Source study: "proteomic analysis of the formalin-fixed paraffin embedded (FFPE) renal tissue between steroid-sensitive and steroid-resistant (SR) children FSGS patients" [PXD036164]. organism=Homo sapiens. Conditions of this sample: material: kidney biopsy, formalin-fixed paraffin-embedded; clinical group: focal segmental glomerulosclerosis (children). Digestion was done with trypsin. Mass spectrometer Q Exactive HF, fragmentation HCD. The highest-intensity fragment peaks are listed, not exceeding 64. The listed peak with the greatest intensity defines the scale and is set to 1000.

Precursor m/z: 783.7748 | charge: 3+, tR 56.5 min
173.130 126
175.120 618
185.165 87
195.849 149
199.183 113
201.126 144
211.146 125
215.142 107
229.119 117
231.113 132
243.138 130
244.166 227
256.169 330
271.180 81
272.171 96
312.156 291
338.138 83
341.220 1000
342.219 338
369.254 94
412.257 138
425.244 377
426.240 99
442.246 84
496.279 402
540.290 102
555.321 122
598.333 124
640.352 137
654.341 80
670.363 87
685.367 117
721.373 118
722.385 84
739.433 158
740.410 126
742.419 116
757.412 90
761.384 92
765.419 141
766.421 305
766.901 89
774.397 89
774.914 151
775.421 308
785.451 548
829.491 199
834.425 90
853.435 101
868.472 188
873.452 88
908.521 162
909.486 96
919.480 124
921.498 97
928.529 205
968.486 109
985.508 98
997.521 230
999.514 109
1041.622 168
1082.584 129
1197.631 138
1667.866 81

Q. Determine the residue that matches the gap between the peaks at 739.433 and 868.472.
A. A residue mass of 129.043, that of glutamate (E), matches the observed gap of 129.039.

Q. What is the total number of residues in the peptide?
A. 22 amino acid residues.

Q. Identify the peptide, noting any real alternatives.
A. AAILWKPGAPFSIEEVEVAPPK
Assignment confidence: very high

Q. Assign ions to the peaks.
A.
mz,ion
244.166,y2+
256.169,b3+
341.220,y3+
342.219,b6++
369.254,b4+
412.257,y4+
555.321,b5+
721.373,y13++
739.433,y7+
868.472,y8+
908.521,b9+
997.521,y9+
1197.631,y11+

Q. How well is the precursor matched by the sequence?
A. Against the calculated m/z of 783.7666, the error is +10.4 ppm.

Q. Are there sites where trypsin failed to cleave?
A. Missed cleavages: none.

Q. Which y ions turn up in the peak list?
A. y2, y3, y4, y7, y8, y9, y11 and y13.

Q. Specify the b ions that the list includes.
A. b3, b4, b5, b6 and b9.